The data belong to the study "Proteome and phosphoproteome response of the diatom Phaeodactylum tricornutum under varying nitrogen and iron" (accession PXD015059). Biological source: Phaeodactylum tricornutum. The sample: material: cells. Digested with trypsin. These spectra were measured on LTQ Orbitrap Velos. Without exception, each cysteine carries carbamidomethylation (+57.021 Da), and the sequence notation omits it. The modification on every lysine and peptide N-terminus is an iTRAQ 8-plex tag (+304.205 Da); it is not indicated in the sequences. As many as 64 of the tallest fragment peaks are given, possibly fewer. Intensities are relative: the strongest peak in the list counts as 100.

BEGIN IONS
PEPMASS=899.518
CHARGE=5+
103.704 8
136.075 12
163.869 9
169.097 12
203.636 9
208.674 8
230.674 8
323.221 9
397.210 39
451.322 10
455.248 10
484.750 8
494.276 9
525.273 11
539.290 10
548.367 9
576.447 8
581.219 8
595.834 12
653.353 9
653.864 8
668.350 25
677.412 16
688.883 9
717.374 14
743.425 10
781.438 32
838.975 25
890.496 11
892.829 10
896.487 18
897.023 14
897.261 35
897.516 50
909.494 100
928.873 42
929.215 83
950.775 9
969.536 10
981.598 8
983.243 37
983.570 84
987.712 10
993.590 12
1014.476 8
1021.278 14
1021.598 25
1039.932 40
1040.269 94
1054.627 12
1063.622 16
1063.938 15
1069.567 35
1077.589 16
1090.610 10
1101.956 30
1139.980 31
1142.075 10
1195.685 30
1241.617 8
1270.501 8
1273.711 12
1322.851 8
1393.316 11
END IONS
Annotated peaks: [(451.322, "y1"), (677.412, "y3"), (928.873, "y22^3"), (983.243, "y23^3"), (1039.932, "y25^3"), (1063.622, "y26^3"), (1101.956, "y27^3"), (1195.685, "y30^3"), (668.350, "b3"), (781.438, "b4"), (909.494, "b5"), (1077.589, "b7"), (397.210, "internal PALD"), (136.075, "imm. Y"), (929.215, "y22^3 isotope"), (983.570, "y23^3 isotope"), (1040.269, "y25^3 isotope")]
Peptide candidates: {"FDTLQPALDAGLYPTVVVDRPVIQQILLEHGIPEK": "probable"}
PTMs: only the fixed ones
Intensity explained: 53%
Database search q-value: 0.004
Protein match: FAD-binding domain-containing protein (PTTT1_LOCUS11460, A0A8J9S2H2)
Neutral mass: 4492.554 Da
Stretches of unproven order: F1-T3, P6-A7, G11-L12, P14-I32, P33-E34